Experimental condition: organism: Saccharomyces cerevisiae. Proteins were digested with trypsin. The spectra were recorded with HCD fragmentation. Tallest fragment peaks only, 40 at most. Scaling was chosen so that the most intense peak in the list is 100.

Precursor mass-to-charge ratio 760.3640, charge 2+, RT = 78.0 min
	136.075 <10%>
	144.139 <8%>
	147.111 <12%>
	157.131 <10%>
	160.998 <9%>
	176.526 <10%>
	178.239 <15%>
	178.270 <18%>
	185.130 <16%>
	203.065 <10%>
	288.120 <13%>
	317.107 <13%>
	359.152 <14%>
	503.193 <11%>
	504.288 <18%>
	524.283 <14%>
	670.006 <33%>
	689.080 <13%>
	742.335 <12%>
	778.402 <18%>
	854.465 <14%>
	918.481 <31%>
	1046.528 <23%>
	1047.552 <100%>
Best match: DSNWVAQNTPM[Oxidation]IK
Chance of being right: 99%
Could also be: none close
Modified residues: oxidation on M11; Chemical formula: C65H102N18O22S; Mass error: -0.2 ppm; Explained intensity: 21%; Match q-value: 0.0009; Precursor neutral mass: 1518.713 Da
Annotation: y1 (147.111); b2 (203.065); b3 (317.107); b4 (503.193); y4 (504.288); y8 (918.481)